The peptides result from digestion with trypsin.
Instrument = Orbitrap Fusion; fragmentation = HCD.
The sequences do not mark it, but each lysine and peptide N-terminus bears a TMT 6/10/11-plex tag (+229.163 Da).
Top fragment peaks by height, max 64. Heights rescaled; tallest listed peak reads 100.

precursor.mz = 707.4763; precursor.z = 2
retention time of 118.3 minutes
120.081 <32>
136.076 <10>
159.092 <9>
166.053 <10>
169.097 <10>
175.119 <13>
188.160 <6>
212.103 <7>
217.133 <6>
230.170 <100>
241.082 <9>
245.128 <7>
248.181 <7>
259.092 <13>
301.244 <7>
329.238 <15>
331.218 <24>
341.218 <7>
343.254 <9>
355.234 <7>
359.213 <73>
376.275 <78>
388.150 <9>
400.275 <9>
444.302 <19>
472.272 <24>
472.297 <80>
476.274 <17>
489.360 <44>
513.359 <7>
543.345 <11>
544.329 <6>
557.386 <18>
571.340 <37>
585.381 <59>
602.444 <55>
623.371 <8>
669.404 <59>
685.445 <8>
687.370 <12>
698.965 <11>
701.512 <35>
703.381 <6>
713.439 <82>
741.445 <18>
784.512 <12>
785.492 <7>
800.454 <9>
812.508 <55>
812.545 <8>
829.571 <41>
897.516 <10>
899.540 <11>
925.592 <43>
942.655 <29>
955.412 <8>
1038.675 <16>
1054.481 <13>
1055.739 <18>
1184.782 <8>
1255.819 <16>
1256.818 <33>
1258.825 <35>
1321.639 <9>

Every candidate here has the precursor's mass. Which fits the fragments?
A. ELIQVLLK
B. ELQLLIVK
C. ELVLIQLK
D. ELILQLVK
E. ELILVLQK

The answer is A, ELIQVLLK. A count of matched b and y ions gives 14 for A, 8 for B, 8 for C, 8 for D and 8 for E.

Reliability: 99%
Peak labels: 230.170 is intact tag; 331.218 is a1; 341.218 is int. IQV; 355.234 is int. LIQ; 359.213 is b1; 376.275 is y1; 444.302 is a2; 472.297 is b2; 489.360 is y2; 557.386 is a3; 585.381 is b3; 602.444 is y3; 685.445 is a4; 698.965 is prec-NH3²⁺; 701.512 is y4; 713.439 is b4; 784.512 is a5; 812.508 is b5; 812.545 is y5-NH3; 829.571 is y5; 925.592 is b6; 942.655 is y6; 1038.675 is b7; 1055.739 is y7